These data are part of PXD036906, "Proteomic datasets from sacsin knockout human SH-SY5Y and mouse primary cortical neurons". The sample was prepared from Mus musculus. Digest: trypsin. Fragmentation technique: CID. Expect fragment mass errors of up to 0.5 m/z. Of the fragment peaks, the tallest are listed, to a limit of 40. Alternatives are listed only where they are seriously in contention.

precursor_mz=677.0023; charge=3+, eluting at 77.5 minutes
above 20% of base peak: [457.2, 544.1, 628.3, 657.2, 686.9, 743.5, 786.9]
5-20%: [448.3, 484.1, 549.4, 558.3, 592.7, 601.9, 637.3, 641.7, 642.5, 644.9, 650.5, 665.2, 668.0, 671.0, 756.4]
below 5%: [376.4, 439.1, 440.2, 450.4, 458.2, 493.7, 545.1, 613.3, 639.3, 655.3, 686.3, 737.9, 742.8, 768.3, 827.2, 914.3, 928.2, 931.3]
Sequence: [TMT6plex]-LPATSAESESAVISDGEH (0.90)
Modifications: a TMT 6/10/11-plex tag on the N-terminus
Elemental formula: C82[13C]4H138N21[15N]O34
Calculated monoisotopic mass: 2027.9850 Da
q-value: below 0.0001
Species: Mus musculus
Residues whose order the peaks leave open: L1-P2, A3-E9, D15-H18
Identified fragments: b14++ = 786.9; b13++ = 743.5; b11-H2O++ = 628.3; y4 = 457.2; b12++ = 686.9; y5 = 544.1; y6 = 657.2; y7 = 756.4; prec-H2O+++ = 671.0; b11++ = 637.3; b9-H2O++ = 549.4; b10-H2O++ = 592.7; b10++ = 601.9; b9++ = 558.3; y4 isotope = 458.2; y5 isotope = 545.1; y6-H2O = 639.3; b2 = 440.2; y4-H2O = 439.1